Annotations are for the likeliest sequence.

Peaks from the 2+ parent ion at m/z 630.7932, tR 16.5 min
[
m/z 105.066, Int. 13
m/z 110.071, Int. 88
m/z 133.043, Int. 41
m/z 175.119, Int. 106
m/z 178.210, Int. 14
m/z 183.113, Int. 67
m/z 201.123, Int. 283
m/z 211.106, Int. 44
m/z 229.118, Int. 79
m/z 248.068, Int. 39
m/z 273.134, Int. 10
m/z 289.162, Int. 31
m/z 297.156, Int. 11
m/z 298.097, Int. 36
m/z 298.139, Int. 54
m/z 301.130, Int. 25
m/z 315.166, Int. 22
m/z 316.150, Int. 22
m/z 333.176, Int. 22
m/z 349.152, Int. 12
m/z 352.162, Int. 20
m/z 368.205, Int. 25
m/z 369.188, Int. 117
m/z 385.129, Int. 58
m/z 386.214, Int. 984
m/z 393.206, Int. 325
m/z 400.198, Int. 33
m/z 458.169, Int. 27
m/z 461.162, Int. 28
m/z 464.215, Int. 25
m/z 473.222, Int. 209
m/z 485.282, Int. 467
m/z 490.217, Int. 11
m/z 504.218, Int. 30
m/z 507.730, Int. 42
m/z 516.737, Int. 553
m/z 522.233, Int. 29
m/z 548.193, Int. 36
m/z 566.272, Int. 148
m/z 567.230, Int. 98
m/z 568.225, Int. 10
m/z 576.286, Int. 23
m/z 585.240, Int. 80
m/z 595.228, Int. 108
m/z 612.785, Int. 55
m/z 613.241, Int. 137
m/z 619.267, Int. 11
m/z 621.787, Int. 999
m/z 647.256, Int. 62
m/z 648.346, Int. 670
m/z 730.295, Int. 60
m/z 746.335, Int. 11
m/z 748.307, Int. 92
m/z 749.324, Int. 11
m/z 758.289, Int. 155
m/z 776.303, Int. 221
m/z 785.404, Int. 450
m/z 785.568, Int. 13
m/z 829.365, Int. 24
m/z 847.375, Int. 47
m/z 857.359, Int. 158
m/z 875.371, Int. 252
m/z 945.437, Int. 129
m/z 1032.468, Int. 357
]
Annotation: 175.119 = y1 | 289.162 = y2 | 386.214 = y3 | 485.282 = y4 | 648.346 = y5 | 785.404 = y6 | 393.206 = y6^2+ | 945.437 = y7 | 473.222 = y7^2+ | 1032.468 = y8 | 516.737 = y8^2+ | 566.272 = y9^2+ | 229.118 = b2 | 316.150 = b3 | 613.241 = b5 | 776.303 = b6 | 875.371 = b7 | 368.205 = y3-18 | 369.188 = y3-17 | 507.730 = y8-18^2+ | 211.106 = b2-18 | 298.139 = b3-18 | 458.169 = b4-18 | 595.228 = b5-18 | 758.289 = b6-18 | 857.359 = b7-18 | 201.123 = a2 | 585.240 = a5 | 748.307 = a6 | 847.375 = a7 | 621.787 = prec-18^2+ | 248.068 = int(SC[Carbamidomethyl]) | 273.134 = int(HY-28) | 298.097 = int(C[Carbamidomethyl]H) | 301.130 = int(HY) | 385.129 = int(SC[Carbamidomethyl]H) | 400.198 = int(HYV) | 461.162 = int(C[Carbamidomethyl]HY) | 548.193 = int(SC[Carbamidomethyl]HY) | 110.071 = H immonium | 133.043 = C(cam) immonium
ID: EVSC[Carbamidomethyl]HYVPNR [firm]
Mods: carbamidomethylation on C4
Molecular formula: C53H81N17O17S
Mass error: +0.1 ppm
Cleavages seen: 9 of 9
Order taken from the database: none

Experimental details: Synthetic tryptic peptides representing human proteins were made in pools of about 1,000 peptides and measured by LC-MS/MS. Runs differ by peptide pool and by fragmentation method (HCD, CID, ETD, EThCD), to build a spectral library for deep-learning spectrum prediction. Conditions of this sample: run type: standard; material: synthetic tryptic peptide pool. Spectra were acquired by HCD fragmentation; the instrument was Orbitrap Fusion ETD. Source: synthetic peptides.